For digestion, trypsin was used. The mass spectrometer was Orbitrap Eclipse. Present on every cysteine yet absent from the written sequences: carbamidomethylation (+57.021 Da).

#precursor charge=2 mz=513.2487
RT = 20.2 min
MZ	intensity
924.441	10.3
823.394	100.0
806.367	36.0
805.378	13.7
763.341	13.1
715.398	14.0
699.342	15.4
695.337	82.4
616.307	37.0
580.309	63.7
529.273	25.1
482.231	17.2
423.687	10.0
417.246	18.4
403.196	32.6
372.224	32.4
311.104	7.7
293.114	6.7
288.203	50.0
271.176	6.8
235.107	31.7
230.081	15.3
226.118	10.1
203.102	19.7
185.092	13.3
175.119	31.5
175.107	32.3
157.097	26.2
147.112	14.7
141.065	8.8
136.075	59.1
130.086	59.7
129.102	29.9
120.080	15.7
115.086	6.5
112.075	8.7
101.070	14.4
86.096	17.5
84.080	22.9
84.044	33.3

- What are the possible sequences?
  TTQDYEIR
Confidence: high, 99%

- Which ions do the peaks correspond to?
  823.394 y6 | 695.337 y5 | 580.309 y4 | 136.075 imm(Y) | 288.203 y2 | 806.367 y6-NH3 | 84.044 imm(E-H2O) | 403.196 y6-H2O^2+ | 175.107 a2 | 175.119 y1 | 203.102 b2 | 417.246 y3 | 86.096 imm(L/I) | 101.070 imm(Q) | 805.378 y6-H2O | 185.092 b2-H2O | 924.441 y7 | 271.176 y2-NH3 | 293.114 YE internal

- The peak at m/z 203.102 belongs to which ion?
  The ion at m/z 203.102 is b2, corresponding to the first 2 residues (TT), charge 1+.

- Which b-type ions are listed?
  b2.